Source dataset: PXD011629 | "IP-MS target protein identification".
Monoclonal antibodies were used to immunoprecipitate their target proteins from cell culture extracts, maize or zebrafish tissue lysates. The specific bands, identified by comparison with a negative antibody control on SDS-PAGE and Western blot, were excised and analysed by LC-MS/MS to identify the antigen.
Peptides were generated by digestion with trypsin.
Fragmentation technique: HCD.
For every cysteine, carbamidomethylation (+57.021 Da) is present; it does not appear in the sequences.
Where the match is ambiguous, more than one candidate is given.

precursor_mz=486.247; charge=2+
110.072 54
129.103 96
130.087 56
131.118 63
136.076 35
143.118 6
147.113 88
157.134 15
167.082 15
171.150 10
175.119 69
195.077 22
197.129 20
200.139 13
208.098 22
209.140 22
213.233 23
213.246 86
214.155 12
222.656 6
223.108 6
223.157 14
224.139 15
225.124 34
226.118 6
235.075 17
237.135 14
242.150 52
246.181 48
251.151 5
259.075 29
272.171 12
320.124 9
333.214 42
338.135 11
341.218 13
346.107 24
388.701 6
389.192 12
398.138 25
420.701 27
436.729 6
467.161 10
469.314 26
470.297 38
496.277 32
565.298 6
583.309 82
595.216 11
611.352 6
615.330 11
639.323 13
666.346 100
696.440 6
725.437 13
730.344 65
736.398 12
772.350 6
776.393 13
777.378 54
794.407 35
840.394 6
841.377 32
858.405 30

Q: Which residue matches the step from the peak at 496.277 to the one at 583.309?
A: The spacing of 87.032 matches serine (S), whose residue mass is 87.032.

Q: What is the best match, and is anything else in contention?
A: IQM(+15.99)SYSVK
Est. probability: 99%
Alternatives: n/a

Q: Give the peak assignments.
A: y6-CH4SO = 666.35; y1-H2O = 129.10; y1 = 147.11; y5 = 583.31; y6 = 730.34; y1-NH3 = 130.09; b2 = 242.15; y2 = 246.18; y3 = 333.21; y7-CH4SO = 794.41; immonium Y = 136.08; b2-NH3 = 225.12; y7-NH3 = 841.38; y4 = 496.28; y7 = 858.41; y7-H2O++ = 420.70; int M(+15.99)SY = 398.14; b2-H2O = 224.14; a2 = 214.16; int SYS = 338.14; int SYS-H2O = 320.12; y7-H2O = 840.39; y5-H2O = 565.30

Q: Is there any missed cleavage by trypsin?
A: No missed cleavages.

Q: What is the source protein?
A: Transmembrane 9 superfamily member 3 (TM9SF3, Q9HD45, Homo sapiens), residues 189 to 196.

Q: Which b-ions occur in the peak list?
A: b2.